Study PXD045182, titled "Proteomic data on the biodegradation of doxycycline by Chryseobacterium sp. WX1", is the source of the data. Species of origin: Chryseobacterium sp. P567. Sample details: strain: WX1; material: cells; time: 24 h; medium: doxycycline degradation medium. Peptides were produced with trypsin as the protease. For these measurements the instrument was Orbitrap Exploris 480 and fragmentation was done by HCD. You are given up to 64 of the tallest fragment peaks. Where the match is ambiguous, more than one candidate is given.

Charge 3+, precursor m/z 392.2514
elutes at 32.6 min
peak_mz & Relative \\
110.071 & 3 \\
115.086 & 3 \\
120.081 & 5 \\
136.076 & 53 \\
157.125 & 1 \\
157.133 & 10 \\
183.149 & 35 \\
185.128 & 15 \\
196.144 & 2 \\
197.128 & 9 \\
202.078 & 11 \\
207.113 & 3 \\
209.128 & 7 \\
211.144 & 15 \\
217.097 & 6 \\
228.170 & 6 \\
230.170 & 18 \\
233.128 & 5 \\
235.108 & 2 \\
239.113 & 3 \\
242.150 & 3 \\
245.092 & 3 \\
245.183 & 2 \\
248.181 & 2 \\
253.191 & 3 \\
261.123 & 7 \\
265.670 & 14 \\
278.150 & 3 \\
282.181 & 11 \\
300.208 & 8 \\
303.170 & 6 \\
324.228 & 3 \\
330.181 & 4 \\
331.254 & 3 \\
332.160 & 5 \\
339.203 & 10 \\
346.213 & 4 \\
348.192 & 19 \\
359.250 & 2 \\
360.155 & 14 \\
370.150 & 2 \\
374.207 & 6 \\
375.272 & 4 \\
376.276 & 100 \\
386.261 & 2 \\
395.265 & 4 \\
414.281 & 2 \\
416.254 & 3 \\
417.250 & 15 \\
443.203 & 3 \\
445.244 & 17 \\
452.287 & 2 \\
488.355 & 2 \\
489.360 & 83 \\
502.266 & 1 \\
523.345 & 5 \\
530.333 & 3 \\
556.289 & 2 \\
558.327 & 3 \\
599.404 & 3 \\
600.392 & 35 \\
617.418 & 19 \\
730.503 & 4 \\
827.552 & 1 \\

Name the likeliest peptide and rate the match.
LAYPIQLK[TMT6plex]
Est. probability: 0.99

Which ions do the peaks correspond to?
136.076 (immonium Y); 157.133 (a2); 183.149 (int. PI-CO); 185.128 (b2); 207.113 (int. AY-CO); 211.144 (int. PI); 230.170 (whole tag); 233.128 (int. YP-CO); 235.108 (int. AY); 242.150 (int. IQ); 245.183 (y2++); 261.123 (int. YP); 330.181 (b3-H2O); 332.160 (int. AYP); 339.203 (int. PIQ); 348.192 (b3); 359.250 (y1-NH3); 374.207 (int. YPI); 376.276 (y1); 414.281 (y5++); 417.250 (a4); 445.244 (b4); 452.287 (int. PIQL); 489.360 (y2); 502.266 (int. YPIQ); 530.333 (a5); 558.327 (b5); 599.404 (y3-H2O); 600.392 (y3-NH3); 617.418 (y3); 730.503 (y4); 827.552 (y5)